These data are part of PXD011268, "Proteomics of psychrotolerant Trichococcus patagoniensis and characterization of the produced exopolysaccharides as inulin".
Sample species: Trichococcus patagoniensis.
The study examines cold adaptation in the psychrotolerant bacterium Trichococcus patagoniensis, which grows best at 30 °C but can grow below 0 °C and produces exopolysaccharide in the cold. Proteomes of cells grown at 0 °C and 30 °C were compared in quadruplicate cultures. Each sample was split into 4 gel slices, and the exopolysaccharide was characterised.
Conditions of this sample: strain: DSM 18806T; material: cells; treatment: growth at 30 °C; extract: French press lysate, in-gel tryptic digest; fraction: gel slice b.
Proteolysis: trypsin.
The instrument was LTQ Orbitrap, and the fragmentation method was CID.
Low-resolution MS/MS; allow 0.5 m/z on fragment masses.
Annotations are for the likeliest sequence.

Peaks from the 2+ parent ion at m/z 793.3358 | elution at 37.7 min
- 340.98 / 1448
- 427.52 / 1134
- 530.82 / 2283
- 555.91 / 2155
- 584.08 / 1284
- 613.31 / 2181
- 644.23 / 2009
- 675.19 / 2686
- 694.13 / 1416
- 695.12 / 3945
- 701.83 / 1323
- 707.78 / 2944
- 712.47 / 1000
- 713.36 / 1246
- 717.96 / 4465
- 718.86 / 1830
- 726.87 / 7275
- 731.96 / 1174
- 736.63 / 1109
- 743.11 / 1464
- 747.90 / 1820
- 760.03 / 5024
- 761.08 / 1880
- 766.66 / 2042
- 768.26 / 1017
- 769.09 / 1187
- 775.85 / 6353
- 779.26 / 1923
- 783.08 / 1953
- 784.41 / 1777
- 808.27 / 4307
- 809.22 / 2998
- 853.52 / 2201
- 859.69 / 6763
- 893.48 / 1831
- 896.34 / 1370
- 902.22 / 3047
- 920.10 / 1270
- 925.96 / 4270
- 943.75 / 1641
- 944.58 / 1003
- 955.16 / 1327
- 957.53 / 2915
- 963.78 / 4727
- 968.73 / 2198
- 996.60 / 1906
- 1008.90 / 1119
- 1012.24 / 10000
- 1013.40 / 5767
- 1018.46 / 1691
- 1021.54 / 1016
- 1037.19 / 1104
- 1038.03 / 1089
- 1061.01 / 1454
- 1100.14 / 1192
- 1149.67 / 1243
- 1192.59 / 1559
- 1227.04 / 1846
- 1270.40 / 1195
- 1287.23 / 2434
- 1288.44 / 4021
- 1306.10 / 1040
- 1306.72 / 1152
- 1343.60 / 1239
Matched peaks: 340.98 [b3-H2O] | 555.91 [b5-H2O] | 694.13 [y5] | 726.87 [b12^2] | 760.03 [b7-H2O] | 784.41 [prec-H2O^2] | 808.27 [y6] | 955.16 [y7] | 1012.24 [y8] | 1013.40 [y8+i] | 1037.19 [b9-H2O]
ID: ENDSQGFNYHIFD (confident)
Modified residues: none; Elemental formula: C70H92N18O25; Theoretical neutral mass: 1584.6481 Da; Cleavages seen: 5 of 12; Protein's organism: Trichococcus patagoniensis